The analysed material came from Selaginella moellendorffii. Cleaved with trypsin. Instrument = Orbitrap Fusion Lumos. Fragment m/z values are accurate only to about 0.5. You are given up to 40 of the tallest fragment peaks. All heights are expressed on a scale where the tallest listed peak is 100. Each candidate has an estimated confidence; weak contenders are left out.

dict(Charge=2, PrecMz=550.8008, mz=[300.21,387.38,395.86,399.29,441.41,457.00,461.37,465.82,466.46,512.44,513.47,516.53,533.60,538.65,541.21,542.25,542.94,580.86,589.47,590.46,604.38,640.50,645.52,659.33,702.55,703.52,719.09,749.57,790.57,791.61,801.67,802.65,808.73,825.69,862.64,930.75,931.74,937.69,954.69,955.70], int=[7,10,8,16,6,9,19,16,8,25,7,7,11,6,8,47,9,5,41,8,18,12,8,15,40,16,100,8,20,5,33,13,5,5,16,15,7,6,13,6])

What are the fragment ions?
m/z 300.21: b(3)
m/z 399.29: b(4)
m/z 457.00: y(8)-H2O++
m/z 461.37: y(4)
m/z 465.82: y(8)++
m/z 512.44: b(5)
m/z 513.47: b(5) 13C
m/z 542.25: precursor-H2O++
m/z 589.47: y(5)
m/z 590.46: y(5) 13C
m/z 640.50: b(6)
m/z 702.55: y(6)
m/z 703.52: y(6) 13C
m/z 801.67: y(7)
m/z 802.65: y(7) 13C
m/z 825.69: b(8)
m/z 930.75: y(8)
m/z 931.74: y(8) 13C
m/z 937.69: b(9)-NH3
m/z 954.69: b(9)
m/z 955.70: b(9) 13C

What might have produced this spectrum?
GLEVLQNAEK
Probability correct: 99%

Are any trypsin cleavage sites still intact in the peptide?
Missed sites: 0.

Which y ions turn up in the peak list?
y4, y5, y6, y7 and y8.

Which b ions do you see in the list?
b3, b4, b5, b6, b8 and b9.